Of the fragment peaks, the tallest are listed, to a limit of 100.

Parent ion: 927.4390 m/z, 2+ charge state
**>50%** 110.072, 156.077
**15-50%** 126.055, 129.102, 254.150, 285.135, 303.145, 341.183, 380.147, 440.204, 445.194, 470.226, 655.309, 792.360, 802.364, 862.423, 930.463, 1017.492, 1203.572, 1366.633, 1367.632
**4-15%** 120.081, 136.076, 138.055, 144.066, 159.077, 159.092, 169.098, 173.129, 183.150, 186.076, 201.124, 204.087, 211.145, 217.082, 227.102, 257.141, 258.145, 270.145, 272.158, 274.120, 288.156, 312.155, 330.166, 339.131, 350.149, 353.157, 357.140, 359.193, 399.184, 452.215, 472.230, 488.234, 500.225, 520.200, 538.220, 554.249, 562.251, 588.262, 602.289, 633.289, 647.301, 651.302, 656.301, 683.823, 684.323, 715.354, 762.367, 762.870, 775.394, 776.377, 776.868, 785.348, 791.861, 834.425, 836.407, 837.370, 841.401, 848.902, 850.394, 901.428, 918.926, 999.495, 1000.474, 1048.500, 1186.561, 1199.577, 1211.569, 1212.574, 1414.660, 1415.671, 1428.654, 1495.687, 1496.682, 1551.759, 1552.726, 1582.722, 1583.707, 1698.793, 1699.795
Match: ASISEYWSKFTNHFH (99%)
Chemical formula: C87H116N22O24; Calculated mass: 1852.8533 Da; Error: +5.5 ppm; From protein: Uncharacterized protein LOC108253501 (LOC108253501, A0A1S4ELN8); Location: 23-37
Matched peaks: immonium H 110.072 | immonium F 120.081 | immonium Y 136.076 | y1 156.077 | b2 159.077 | immonium W 159.092 | internal SI-CO 173.129 | internal SI 201.124 | internal SE 217.082 | b3-H2O 254.150 | internal SIS-H2O 270.145 | b3 272.158 | internal WS 274.120 | y2-H2O 285.135 | internal SIS 288.156 | y2 303.145 | internal ISE-H2O 312.155 | internal ISE 330.166 | b4-H2O 341.183 | internal YW 350.149 | internal TNH 353.157 | b4 359.193 | internal SEY 380.147 | y3 440.204 | b5-H2O 470.226 | b5 488.234 | internal FTNH 500.225 | y4 554.249 | y9++ 602.289 | b6-H2O 633.289 | b6 651.302 | y10++ 683.823 | y10++ isotope 684.323 | b13++ 776.377 | y6-NH3 785.348 | y12++ 791.861 | y12++ isotope 792.360 | y6 802.364 | b7 837.370 | p-NH3++ 918.926 | y7 930.463 | y8-H2O 999.495 | y8-NH3 1000.474 | y8 1017.492 | y9-NH3 1186.561 | b10 1199.577 | y9 1203.572 | y10 1366.633 | y10 isotope 1367.632 | b12 1414.660 | b12 isotope 1415.671 | y11 1495.687 | y11 isotope 1496.682 | y12 1582.722 | b14 1698.793 | b14 isotope 1699.795

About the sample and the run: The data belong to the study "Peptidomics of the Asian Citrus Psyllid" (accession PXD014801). The sample material stems from Diaphorina citri. Note that the peptides were measured with no protease digestion. The data come from Orbitrap Fusion Lumos.